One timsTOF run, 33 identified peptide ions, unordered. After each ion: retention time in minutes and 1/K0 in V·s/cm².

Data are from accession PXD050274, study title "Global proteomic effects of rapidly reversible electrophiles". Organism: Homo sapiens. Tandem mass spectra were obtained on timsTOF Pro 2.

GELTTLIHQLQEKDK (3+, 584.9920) RT 34.5 min; 1/K0 = 0.855
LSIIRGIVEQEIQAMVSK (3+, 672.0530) RT 46.0 min; 1/K0 = 0.858
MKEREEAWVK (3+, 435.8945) RT 17.4 min; 1/K0 = 0.776
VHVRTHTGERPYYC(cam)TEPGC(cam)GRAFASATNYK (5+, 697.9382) RT 21.6 min; 1/K0 = 0.982
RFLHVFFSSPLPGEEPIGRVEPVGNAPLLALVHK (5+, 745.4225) RT 42.5 min; 1/K0 = 1.063
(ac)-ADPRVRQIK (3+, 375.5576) RT 18.2 min; 1/K0 = 0.711
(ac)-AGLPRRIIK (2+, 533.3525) RT 24.7 min; 1/K0 = 0.903
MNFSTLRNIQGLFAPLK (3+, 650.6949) RT 44.9 min; 1/K0 = 0.845
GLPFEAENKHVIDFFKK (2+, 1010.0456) RT 34.5 min; 1/K0 = 1.213
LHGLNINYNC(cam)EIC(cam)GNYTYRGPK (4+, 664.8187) RT 63.0 min; 1/K0 = 0.897
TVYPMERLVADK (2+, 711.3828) RT 29.9 min; 1/K0 = 1.008
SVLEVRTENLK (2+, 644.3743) RT 24.1 min; 1/K0 = 0.985
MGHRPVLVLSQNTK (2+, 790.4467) RT 30.9 min; 1/K0 = 1.042
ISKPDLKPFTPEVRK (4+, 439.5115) RT 24.5 min; 1/K0 = 0.768
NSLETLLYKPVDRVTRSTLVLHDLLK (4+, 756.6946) RT 41.6 min; 1/K0 = 0.994
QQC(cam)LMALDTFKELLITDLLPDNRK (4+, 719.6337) RT 50.8 min; 1/K0 = 0.961
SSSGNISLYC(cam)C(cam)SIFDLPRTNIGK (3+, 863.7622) RT 39.9 min; 1/K0 = 1.018
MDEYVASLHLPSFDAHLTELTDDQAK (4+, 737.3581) RT 41.3 min; 1/K0 = 0.976
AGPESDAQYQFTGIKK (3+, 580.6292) RT 25.3 min; 1/K0 = 0.833
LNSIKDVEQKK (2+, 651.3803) RT 16.4 min; 1/K0 = 0.960
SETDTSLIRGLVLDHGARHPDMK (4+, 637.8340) RT 30.0 min; 1/K0 = 0.889
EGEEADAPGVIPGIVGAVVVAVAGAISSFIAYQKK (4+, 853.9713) RT 56.9 min; 1/K0 = 1.078
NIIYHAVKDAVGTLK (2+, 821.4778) RT 31.8 min; 1/K0 = 1.116
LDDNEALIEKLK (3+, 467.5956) RT 30.0 min; 1/K0 = 0.792
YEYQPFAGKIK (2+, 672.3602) RT 26.8 min; 1/K0 = 0.995
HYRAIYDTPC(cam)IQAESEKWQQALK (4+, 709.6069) RT 32.7 min; 1/K0 = 0.992
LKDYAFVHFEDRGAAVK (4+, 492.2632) RT 27.3 min; 1/K0 = 0.816
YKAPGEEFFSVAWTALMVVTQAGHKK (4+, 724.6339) RT 55.2 min; 1/K0 = 0.961
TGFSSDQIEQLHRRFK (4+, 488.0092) RT 26.6 min; 1/K0 = 0.765
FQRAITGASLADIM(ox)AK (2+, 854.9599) RT 29.0 min; 1/K0 = 1.103
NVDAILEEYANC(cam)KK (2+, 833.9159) RT 32.9 min; 1/K0 = 1.122
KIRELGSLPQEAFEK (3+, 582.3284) RT 27.6 min; 1/K0 = 0.808
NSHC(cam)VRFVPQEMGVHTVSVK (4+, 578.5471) RT 25.8 min; 1/K0 = 0.889